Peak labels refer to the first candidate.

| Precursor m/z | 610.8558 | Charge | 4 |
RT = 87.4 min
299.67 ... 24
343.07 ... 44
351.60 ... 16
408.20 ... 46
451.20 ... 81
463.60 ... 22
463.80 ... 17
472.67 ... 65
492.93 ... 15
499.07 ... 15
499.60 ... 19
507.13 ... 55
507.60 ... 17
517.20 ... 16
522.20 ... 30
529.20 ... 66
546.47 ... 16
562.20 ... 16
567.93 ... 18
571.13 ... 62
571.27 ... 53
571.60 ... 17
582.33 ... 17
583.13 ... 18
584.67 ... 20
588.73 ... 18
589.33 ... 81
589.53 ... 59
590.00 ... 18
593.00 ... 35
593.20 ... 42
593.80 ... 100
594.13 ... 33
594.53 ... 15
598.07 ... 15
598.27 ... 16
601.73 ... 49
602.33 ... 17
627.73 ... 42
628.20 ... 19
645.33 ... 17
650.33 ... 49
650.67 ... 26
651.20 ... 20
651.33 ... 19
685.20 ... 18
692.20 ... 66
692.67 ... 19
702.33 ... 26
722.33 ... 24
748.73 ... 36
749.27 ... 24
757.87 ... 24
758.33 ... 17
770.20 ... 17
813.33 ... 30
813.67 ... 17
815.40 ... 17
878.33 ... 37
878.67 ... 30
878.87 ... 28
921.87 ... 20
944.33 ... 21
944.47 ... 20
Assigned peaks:
451.20 → y1
598.27 → y2
685.20 → y3
627.73 → y8(2+)
692.20 → y9(2+)
813.67 → y11(2+)
645.33 → b3
702.33 → b4
815.40 → b5
944.47 → b6
593.80 → b8(2+)
650.33 → b9(2+)
757.87 → b11(2+)
878.33 → b13(2+)
749.27 → y10(2+) or b11-H2O(2+)
Hits:
1. (tmtpro)-VLQGLEIELQSQLSM(ox)K(tmtpro): almost certain
Mods: a TMTpro tag on the N-terminus, oxidation on M15 and a TMTpro tag on K16; Error: +1.5 ppm; Intensity explained: 28%; Bond coverage: 11 of 15; Organism: Homo sapiens; Neutral mass: 2439.394 Da

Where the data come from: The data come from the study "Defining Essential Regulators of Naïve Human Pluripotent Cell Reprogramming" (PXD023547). The sample was obtained from Homo sapiens. Conditions of this sample: material: pluripotent stem cell chromatin; extract: anti-PCGF3+5 chromatin immunoprecipitation (RIME). Proteolytic enzyme: trypsin. Which instrument and fragmentation? Orbitrap Fusion Lumos and CID. Fragment tolerance: 0.5 m/z.